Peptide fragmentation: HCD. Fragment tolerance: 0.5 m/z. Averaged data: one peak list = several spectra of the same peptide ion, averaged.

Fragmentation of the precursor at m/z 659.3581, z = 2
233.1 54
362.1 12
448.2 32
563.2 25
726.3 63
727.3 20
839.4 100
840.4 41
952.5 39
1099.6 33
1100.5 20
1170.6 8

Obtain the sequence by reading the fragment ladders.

The precursor ion (m/z 659.3581, charge 2+) has a neutral mass of 1316.702 Da.

Take water plus a proton (19.018) as the start and read the y series from the C-terminus:
y(n) 448.2: +429.2 = an unassigned stretch
y(n) 563.2: +115.0 = D
y(n) 726.3: +163.1 = Y
y(n) 839.4: +113.1 = L/I
y(n) 952.5: +113.1 = L/I
y(n) 1099.6: +147.1 = F
y(n) 1170.6: +71.0 = A
Remainder from the last y ion to MH+: 147.1 = F

These singly charged ions give only part of the sequence: FAFLLYD{429.2}. Leu and Ile weigh the same, so both are written L.

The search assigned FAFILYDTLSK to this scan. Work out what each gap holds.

429.2: TLSK, 429.259 by calculation
Calculated mass 1316.702 Da; observed 1316.702 Da.

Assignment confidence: firm
Assigned peaks:
y7: 839.4
y6: 726.3
y7 isotope: 840.4
y8: 952.5
y9: 1099.6
y4: 448.2
y5: 563.2
y6 isotope: 727.3
y9 isotope: 1100.5
y10: 1170.6